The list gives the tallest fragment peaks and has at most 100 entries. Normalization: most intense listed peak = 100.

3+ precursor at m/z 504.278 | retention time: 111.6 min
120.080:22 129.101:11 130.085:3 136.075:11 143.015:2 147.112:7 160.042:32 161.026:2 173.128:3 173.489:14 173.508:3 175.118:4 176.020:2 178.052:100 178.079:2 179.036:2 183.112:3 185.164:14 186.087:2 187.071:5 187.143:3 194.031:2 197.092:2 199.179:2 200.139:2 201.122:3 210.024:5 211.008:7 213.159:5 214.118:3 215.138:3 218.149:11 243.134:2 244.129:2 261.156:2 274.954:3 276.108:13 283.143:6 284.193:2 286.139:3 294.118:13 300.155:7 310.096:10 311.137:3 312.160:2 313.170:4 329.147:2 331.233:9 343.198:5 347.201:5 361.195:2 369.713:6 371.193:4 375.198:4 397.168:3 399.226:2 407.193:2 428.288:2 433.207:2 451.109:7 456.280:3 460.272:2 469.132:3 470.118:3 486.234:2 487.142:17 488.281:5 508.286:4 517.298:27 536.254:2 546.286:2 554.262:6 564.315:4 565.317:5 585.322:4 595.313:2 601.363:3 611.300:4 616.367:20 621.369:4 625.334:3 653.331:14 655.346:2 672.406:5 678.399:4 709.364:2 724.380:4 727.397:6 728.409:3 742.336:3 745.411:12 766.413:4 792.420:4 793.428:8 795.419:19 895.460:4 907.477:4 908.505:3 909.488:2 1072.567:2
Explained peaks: 147.112 [y1 +K], 218.149 [y2 +A], 331.233 [y3 +L], 460.272 [y4 +E], 517.298 [y5 +G], 616.367 [y6 +V], 745.411 [y7 +E], 311.137 [b2 +FY], 554.262 [b4 +KD], 653.331 [b5 +V], 766.413 [b6 +L], 895.460 [b7 +E], 129.101 [y1-18], 130.085 [y1-17], 200.139 [y2-18], 201.122 [y2-17], 727.397 [y7-18], 536.254 [b4-18], 375.198 [b6-17(2+)], 283.143 [a2], 625.334 [a5], 286.139 [EVG internal], 300.155 [GEL internal], 343.198 [KDV internal], 371.193 [GELA internal], 399.226 [LEVG internal], 407.193 [YKD internal], 456.280 [KDVL internal], 120.080 [immonium F], 136.075 [immonium Y]
Assignment: FYKDVLEVGELAK (99%)
Modifications: none
Explained intensity: 33%
Bonds covered: 10 of 12
Observed mass: 1509.812 Da
Order taken from the database: F1-Y2, K3-D4

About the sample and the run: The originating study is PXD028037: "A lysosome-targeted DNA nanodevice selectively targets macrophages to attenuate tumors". The specimen is from Mus musculus. Peptides were generated by digestion with trypsin. The spectra come from Orbitrap Fusion Lumos, and fragmentation was by HCD.